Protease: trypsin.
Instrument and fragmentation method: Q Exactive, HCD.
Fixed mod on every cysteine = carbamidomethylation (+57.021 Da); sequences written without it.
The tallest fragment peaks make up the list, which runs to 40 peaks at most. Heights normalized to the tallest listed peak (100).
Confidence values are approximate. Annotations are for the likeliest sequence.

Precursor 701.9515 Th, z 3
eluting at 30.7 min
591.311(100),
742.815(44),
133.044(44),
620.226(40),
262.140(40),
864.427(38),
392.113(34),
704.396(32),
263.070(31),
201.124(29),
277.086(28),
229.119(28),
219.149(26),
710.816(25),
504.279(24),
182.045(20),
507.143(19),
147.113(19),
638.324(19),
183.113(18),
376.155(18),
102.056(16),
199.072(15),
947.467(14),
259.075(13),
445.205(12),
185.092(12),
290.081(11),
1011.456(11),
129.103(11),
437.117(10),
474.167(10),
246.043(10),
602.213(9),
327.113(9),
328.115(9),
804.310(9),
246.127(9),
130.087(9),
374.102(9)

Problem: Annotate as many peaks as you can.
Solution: 147.113 = y1, 262.140 = y2, 504.279 = y3, 591.311 = y4, 704.396 = y5, 864.427 = y6, 1011.456 = y7, 742.815 = y11²⁺, 229.119 = b2, 376.155 = b3, 620.226 = b5, 804.310 = b7, 129.103 = y1-H2O, 130.087 = y1-NH3, 947.467 = y7-CH4SO, 710.816 = y11-CH4SO²⁺, 602.213 = b5-H2O, 201.124 = a2, 185.092 = int PS, 259.075 = int M[Oxidation]E-H2O, 263.070 = int DM[Oxidation], 277.086 = int M[Oxidation]E, 290.081 = int CE, 374.102 = int DM[Oxidation]E-H2O, 392.113 = int DM[Oxidation]E, 437.117 = int CEM[Oxidation], 445.205 = int SK[GG]D, 474.167 = int PSCE, 507.143 = int DM[Oxidation]ED, 102.056 = imm(E), 133.044 = imm(C(cam))

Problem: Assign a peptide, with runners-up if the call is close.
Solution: LDM[Oxidation]EDPSCEM[Oxidation]CLSK[GG]DK
Estimated probability: 0.99
Alternatives: none